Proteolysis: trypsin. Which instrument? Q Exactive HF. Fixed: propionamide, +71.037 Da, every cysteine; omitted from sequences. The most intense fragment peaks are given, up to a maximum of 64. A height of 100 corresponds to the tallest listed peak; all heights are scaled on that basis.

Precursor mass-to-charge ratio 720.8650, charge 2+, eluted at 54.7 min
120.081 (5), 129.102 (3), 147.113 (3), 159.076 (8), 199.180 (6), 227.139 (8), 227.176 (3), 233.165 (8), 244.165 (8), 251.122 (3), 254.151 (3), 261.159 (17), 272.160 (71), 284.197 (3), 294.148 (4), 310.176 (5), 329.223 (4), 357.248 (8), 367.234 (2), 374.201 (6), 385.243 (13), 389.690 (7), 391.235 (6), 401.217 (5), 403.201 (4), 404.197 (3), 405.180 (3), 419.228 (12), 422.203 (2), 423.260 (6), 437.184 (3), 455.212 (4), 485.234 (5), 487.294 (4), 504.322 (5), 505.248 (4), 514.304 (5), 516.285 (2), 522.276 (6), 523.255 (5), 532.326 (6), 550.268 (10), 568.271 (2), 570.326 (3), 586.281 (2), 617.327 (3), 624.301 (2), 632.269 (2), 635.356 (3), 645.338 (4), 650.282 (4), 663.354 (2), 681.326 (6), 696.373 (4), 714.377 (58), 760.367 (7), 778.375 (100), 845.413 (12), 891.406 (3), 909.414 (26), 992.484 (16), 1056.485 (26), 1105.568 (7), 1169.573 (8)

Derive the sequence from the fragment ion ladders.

Precursor record: m/z 720.8650 | charge 2+ | neutral mass 1439.715 Da.

The y-ion series, read from the C-terminus, with a start of 19.018 (water plus a proton):
y1 147.113: +128.095 = K
y2 294.148: +147.035 = M(+15.99)
y3 422.203: +128.055 = Q
y4 523.255: +101.052 = T
y5 624.301: +101.046 = T
y6 681.326: +57.025 = G
y7 778.375: +97.049 = P
y8 909.414: +131.039 = M
y9 1056.485: +147.071 = F
y10 1169.573: +113.088 = L/I
The gap from the last y ion to the whole peptide (MH+) is 271.15, which corresponds to a gap (residues unknown)

From the N-terminus, the b series, with one proton (1.007) as its origin:
b2 159.076: +158.069 = a gap, perhaps A + S, or G + T
b3 272.160: +113.084 = L/I
b4 385.243: +113.083 = L/I
b6 663.354: +278.111 = a gap, perhaps F + M

These singly charged ions give only part of the sequence: <gap 158.069>LLFMPGTTQM[Oxidation]K. L is written for L/I.

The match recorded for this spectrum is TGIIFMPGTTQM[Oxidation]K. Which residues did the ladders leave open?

The gap of 158.069 is TG, calculated 158.069.
Calculated mass 1439.715 Da; observed 1439.715 Da.

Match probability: 0.99
Assigned peaks:
  120.081 F immonium
  129.102 y_1-H2O
  147.113 y_1
  159.076 b_2
  199.180 II-CO internal
  227.176 II internal
  233.165 IF-CO internal
  244.165 a_3
  254.151 b_3-H2O
  261.159 IF internal
  272.160 b_3
  284.197 GII internal
  294.148 y_2
  357.248 a_4
  367.234 b_4-H2O
  385.243 b_4
  389.690 y_7^2+
  404.197 y_3-H2O
  405.180 y_3-NH3
  422.203 y_3
  455.212 y_8^2+
  485.234 PGTTQ internal
  505.248 y_4-H2O
  514.304 b_5-H2O
  523.255 y_4
  617.327 y_6-CH4SO
  624.301 y_5
  632.269 PGTTQM[Oxidation] internal
  635.356 a_6
  645.338 b_6-H2O
  663.354 b_6
  681.326 y_6
  714.377 y_7-CH4SO
  760.367 y_7-H2O
  778.375 y_7
  845.413 y_8-CH4SO
  891.406 y_8-H2O
  909.414 y_8
  992.484 y_9-CH4SO
  1056.485 y_9
  1105.568 y_10-CH4SO
  1169.573 y_10